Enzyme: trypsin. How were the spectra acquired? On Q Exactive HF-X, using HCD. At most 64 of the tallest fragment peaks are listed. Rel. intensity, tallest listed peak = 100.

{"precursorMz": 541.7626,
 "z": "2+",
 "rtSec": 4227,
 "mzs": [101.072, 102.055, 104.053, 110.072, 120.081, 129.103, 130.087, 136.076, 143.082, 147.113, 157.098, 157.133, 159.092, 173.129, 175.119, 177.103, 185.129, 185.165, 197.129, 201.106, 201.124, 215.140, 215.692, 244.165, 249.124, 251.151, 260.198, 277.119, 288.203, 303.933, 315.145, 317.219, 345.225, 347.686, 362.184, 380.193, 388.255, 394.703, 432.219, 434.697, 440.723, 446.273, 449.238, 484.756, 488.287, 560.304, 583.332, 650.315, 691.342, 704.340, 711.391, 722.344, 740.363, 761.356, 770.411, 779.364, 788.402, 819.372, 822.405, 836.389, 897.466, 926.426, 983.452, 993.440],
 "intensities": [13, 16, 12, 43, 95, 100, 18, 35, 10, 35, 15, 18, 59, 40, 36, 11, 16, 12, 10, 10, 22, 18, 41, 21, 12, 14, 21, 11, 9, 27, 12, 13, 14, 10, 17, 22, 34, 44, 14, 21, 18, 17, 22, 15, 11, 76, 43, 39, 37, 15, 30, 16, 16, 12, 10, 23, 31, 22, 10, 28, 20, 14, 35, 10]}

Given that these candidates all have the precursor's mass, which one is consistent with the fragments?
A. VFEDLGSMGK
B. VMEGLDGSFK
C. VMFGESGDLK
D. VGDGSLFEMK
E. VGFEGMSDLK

VGFEGMSDLK, choice E.

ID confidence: very strong, 99%
Matched peaks: a2 at 129.103 | imm. F at 120.081 | y6 at 650.315 | y1 at 147.113 | y9 at 983.452 | y7 at 779.364 | y2 at 260.198 | y1-NH3 at 130.087 | imm. E at 102.055 | b2 at 157.098 | y8 at 926.426 | y7-H2O at 761.356 | imm. M at 104.053
Likely co-fragmented peptide: ELHLNDNPMGDAGLK [z=3] - y3 at 317.219 | b3 at 380.193 | y4 at 388.255 | y6 at 560.304 | y7 at 691.342 | b6 at 722.344 | y8 at 788.402 | b7 at 836.389